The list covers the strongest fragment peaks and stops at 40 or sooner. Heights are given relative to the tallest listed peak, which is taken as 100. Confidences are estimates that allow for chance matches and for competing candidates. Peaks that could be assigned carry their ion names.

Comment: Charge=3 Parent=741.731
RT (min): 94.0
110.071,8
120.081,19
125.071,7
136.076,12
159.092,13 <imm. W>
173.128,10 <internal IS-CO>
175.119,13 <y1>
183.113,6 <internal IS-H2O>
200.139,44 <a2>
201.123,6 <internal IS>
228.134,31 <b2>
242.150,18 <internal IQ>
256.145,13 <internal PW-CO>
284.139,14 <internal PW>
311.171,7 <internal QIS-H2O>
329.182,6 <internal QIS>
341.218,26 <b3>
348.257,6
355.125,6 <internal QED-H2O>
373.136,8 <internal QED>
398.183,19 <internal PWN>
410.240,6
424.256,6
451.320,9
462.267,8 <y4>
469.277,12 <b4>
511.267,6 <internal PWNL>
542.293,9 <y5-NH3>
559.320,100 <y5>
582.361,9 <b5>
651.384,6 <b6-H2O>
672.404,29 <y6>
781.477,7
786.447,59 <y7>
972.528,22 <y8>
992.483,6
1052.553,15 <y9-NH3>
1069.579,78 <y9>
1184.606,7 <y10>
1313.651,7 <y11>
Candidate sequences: {"NLIQISIQEDPWNLPSSIR": "very strong"}
Molecular formula: C99H159N27O31
Theoretical neutral mass: 2222.1695 Da
Share of listed intensity explained: 88%
Bond coverage: 13 of 18
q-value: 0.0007

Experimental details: Organism(s): Rattus norvegicus. Sample details: material: hippocampus; time: young adult (8 weeks old at start); tmt mix: ethanol gavage and water gavage rats; fraction: 23. Digestion enzyme: trypsin. The data come from Q Exactive HF.